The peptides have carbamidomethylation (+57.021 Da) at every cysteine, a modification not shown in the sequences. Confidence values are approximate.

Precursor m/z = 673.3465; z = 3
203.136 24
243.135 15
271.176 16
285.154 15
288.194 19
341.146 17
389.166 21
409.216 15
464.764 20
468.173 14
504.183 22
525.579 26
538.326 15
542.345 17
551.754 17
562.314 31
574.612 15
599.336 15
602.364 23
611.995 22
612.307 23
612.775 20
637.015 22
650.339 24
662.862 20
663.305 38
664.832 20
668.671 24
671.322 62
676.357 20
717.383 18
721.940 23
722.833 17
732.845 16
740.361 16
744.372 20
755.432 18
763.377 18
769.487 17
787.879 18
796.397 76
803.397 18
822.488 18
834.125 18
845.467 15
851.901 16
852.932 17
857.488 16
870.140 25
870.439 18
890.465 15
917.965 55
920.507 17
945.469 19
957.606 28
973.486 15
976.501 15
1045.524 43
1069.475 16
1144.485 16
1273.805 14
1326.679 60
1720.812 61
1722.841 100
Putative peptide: ALIELHNHDLGENHHLR (tentative)
Neutral mass: 2017.018 Da
Identified fragments: {"562.314": "y4", "676.357": "y5", "671.322": "y11^2+", "796.397": "y13^2+", "1720.812": "y14", "271.176": "y2-NH3", "787.879": "y13-NH3^2+", "851.901": "y14-H2O^2+"}

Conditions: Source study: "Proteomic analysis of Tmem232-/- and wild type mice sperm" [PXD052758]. Taxonomy: Mus musculus. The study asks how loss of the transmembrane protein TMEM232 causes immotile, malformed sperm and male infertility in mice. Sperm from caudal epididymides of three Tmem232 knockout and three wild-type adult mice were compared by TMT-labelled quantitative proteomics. Sample details: material: sperm from caudal epididymis; time: 8 weeks old; multiplexed genotypes: Tmem232 knockout and wild type. Cleaved with trypsin. Instrument used: timsTOF Pro. Multiply charged fragments may be listed at their singly charged m/z, since the data were charge-deconvoluted.